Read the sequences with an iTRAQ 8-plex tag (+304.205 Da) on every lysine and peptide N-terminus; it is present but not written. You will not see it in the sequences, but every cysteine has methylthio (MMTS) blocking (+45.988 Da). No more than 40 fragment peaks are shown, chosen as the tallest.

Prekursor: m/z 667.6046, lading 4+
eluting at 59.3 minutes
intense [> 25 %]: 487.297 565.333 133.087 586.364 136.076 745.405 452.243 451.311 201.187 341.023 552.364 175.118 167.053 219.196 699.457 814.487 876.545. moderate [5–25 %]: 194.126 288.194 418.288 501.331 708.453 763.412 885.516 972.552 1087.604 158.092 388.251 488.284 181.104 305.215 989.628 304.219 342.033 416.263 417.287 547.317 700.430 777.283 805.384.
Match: M[Oxidation]LPTIIADNAGYDSADLVAQLR
Estimated confidence: 90%
Also possible: none close
Chemical formula: C109[13C]7H191N30[15N]O38S
Precursor mass error: +0.0 ppm
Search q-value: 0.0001
Observed mass: 2666.389 Da
Order not shown by the fragments: P3-D13, Q20-L21
Assigned peaks: 136.08 = imm(Y); 158.09 = y1-NH3; 175.12 = y1; 305.22 = intact tag; 416.26 = y3; 452.24 = b1; 487.30 = y4; 501.33 = b2-CH4SO; 547.32 = b2-H2O; 565.33 = b2; 586.36 = y5; 699.46 = y6; 814.49 = y7; 885.52 = y8; 972.55 = y9

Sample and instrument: The sample analysed here came from Homo sapiens. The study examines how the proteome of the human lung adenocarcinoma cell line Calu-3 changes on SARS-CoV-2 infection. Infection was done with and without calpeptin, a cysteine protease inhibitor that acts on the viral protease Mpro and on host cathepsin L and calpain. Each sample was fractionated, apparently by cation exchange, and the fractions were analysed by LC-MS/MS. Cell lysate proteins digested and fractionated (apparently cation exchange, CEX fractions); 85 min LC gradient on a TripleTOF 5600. Sample details: strain: Calu-3; material: cells. Enzymatic digestion was performed using trypsin. Measured on TripleTOF 5600.